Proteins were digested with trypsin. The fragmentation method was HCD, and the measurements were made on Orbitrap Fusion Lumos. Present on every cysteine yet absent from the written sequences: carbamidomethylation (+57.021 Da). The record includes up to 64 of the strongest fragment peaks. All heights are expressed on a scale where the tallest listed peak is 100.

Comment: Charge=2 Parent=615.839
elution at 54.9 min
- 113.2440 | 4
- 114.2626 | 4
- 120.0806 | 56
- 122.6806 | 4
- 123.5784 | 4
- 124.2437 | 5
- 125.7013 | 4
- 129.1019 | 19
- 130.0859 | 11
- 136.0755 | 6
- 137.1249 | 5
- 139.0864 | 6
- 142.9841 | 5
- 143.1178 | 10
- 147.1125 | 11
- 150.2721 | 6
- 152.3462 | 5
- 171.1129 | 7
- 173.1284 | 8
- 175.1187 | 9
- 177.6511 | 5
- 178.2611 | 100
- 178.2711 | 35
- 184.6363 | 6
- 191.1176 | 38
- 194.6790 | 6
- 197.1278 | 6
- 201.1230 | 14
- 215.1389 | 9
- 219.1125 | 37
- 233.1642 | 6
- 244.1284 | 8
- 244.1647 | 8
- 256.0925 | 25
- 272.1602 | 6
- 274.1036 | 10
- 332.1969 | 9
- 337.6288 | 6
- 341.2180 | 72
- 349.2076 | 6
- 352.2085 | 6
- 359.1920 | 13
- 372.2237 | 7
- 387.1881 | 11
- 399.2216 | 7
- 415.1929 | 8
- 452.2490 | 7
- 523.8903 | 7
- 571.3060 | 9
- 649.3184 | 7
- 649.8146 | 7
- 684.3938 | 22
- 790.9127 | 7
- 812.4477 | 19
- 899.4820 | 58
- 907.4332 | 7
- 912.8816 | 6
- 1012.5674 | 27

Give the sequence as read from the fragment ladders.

With a charge of 2+, the precursor at m/z 615.839 amounts to 1229.663 Da as a neutral molecule.

y fragments, read from the C-terminus, starting with one water and one proton (19.018):
y1 147.1125: +128.0947 = K
y2 244.1647: +97.0522 = P
y3 341.2180: +97.0533 = P
y5 571.3060: +230.0880 = tentatively E + T, order unknown
y6 684.3938: +113.0878 = L/I
y7 812.4477: +128.0539 = Q
y8 899.4820: +87.0343 = S
y9 1012.5674: +113.0854 = L/I
What is left from the last y ion to MH+: 218.10 = tentatively A + F, order unknown

b series, read from the N-terminus, beginning at a proton (1.007):
b2 219.1125: +218.1052 = tentatively A + F, order unknown
b3 332.1969: +113.0844 = L/I

Combined: [218.1052 Da]LSQL[230.0880 Da]PPK. These steps give only the mass of each gap. L is written for L/I.

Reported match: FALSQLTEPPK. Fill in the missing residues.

- FA: calculated 218.106, observed 218.1052
- TE: calculated 230.090, observed 230.0880
Total: 1229.666 Da calculated, 1229.663 Da from the precursor.

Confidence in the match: 99%
What each peak is:
mz,ion
341.22,y3+
899.48,y8+
120.08,imm F
191.12,a2+
219.11,b2+
1012.57,y9+
684.39,y6+
129.10,y1-H2O+
812.45,y7+
201.12,int. LS
130.09,y1-NH3+
147.11,y1+
332.20,b3+
571.31,y5+
215.14,int. LT
173.13,int. LS-CO
244.16,y2+
452.25,y4-H2O+
272.16,int. ALS
197.13,int. LT-H2O